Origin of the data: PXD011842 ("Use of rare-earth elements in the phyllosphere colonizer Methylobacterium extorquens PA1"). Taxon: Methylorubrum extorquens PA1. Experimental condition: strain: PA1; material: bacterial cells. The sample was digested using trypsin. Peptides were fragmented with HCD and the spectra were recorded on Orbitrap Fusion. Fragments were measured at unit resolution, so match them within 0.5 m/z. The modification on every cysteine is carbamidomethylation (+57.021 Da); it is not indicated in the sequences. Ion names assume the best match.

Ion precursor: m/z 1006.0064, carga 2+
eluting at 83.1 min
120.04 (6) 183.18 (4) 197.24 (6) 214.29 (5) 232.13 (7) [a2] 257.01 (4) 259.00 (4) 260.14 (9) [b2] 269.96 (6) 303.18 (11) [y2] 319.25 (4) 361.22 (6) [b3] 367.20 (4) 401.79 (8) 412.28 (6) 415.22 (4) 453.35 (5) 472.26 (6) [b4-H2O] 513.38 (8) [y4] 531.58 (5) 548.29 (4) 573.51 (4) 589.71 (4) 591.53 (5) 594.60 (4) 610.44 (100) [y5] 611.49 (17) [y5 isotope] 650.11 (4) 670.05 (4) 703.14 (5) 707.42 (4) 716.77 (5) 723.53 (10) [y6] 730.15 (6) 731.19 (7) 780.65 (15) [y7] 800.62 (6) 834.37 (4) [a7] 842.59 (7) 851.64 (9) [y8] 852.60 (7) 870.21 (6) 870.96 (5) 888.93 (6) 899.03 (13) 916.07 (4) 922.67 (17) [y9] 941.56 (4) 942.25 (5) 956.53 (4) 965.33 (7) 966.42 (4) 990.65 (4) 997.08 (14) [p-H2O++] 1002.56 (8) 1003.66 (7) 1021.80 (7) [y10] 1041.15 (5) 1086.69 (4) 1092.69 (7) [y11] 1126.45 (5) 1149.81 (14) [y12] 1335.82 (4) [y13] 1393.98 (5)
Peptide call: CVTEEGWGAVAAGLPPLQR (99%)
Chemical formula: C88H139N25O27S | Theoretical neutral mass: 2009.9993 Da | Precursor mass error: -0.5 ppm | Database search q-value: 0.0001 | Species: Methylorubrum extorquens | Measured neutral mass: 2009.998 Da